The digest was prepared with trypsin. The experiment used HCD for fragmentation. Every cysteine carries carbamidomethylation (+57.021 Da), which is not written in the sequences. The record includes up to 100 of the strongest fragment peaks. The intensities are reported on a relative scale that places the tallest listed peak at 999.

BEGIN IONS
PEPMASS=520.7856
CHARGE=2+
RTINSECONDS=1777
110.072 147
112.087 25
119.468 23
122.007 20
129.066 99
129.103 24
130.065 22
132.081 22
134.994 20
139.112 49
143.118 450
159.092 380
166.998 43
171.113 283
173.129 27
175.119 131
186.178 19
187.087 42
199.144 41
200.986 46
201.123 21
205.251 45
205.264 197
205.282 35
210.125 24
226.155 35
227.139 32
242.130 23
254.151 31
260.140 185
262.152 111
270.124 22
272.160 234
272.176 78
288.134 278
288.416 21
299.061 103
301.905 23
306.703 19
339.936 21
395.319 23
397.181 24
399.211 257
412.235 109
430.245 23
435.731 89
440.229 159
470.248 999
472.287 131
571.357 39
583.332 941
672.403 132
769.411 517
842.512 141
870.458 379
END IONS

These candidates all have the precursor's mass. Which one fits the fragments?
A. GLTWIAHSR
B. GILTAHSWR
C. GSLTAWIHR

A. b and y ions matched in the spectrum: 10 for A, 4 for B and 1 for C.

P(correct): 0.99
Peak annotations: 110.07 [immonium H] | 112.09 [immonium R-NH3] | 143.12 [a2] | 159.09 [immonium W] | 171.11 [b2] | 175.12 [y1] | 254.15 [b3-H2O] | 260.14 [int. TW-CO] | 262.15 [y2] | 270.12 [int. TW-H2O] | 272.16 [b3] | 288.13 [int. TW] | 399.21 [y3] | 435.73 [y7++] | 440.23 [b4-H2O] | 470.25 [y4] | 583.33 [y5] | 769.41 [y6] | 870.46 [y7]